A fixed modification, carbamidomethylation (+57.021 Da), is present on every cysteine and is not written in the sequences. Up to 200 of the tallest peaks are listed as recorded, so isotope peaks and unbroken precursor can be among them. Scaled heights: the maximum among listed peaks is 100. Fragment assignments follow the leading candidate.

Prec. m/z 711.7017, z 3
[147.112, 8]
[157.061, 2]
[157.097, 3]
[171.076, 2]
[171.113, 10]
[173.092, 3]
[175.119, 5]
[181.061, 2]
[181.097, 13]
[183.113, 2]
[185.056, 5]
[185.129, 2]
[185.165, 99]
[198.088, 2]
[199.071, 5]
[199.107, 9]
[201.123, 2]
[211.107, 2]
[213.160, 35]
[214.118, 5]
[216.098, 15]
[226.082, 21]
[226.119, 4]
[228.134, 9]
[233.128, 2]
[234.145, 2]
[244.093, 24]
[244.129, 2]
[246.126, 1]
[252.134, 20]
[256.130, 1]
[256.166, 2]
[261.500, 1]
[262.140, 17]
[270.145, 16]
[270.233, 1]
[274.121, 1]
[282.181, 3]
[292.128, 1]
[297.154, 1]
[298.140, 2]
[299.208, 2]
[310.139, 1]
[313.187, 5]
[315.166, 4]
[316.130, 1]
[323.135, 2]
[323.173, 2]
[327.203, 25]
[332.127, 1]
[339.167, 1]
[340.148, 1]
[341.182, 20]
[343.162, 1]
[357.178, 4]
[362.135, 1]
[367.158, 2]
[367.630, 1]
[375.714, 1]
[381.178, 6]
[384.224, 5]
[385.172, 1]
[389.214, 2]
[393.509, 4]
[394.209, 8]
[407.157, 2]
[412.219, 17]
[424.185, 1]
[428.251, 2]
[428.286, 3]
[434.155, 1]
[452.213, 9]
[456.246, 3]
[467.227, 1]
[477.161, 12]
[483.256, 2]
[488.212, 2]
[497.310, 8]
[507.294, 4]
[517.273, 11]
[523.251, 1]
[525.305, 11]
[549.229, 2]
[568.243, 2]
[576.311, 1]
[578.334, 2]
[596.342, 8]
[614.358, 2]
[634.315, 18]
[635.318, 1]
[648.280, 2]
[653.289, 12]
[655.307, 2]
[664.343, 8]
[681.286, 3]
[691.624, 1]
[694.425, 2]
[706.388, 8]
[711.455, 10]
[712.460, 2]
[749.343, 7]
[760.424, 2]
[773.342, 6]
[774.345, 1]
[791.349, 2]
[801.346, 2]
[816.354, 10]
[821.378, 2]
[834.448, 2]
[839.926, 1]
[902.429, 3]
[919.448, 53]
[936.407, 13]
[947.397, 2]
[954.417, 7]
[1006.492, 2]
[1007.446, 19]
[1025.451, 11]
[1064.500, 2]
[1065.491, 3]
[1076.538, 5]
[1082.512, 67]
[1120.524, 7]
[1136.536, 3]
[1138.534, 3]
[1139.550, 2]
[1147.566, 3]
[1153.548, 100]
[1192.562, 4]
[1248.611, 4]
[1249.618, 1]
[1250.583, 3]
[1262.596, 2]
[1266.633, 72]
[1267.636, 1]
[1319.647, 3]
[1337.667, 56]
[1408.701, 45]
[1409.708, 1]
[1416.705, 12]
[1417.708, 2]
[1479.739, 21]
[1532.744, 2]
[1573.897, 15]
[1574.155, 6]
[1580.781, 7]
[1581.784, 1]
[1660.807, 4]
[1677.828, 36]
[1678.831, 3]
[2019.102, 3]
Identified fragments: y(10) 1153.548, a(2) 185.165, y(11) 1266.633, y(9) 1082.512, y(12) 1337.667, y(8) 919.448, y(13) 1408.701, y(16) 1677.828, b(2) 213.160, b(3) 327.203, internal NE 244.093, internal NE-H2O 226.082, y(14) 1479.739, internal PTA-H2O 252.134, internal PTAA 341.182, y(5) 634.315, y(2) 262.140, internal PTAAA 412.219, internal PTA 270.145, internal NE-CO 216.098, internal PT-H2O 181.097, internal PTAAAL 525.305, internal GL 171.113, internal IN 228.134, internal PT 199.107, y(1) 147.112, y(6) 749.343, y(15) 1580.781, internal AAA 214.118, y(16)-NH3 1660.807, y(11)-H2O 1248.611, internal INE 357.178, internal TAAA 315.166, b(4) 456.246, y(8)-NH3 902.429, y(12)-H2O 1319.647, y(9)-NH3 1065.491, internal TA 173.092, y(16) 13C 1678.831, y(2)-H2O 244.129, y(9)-H2O 1064.500, a(4) 428.251, a(3) 299.208, internal AAL 256.166, internal AL 185.129, internal DRTD 488.212, internal AYG 292.128, y(5) 13C 635.318, y(11) 13C 1267.636, internal INE-H2O 339.167, y(15) 13C 1581.784, y(11)-H2O 13C 1249.618, y(13) 13C 1409.708
Proposed sequence: VINEPTAAALAYGLDRTDDK
How sure: almost certain, 99%
Competing matches: none in contention
Molecular formula: C92H149N25O33
Theoretical neutral mass: 2132.0750 Da
Precursor mass error: +3.9 ppm
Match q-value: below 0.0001
Observed mass: 2132.083 Da
Residues the ladder does not order: V1-I2, G13-L14, R16-D18

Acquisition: The sample material stems from Schistosoma mansoni. Sample details: material: esophageal fragment; time: adult, 45 days after mouse infection. Digested with trypsin.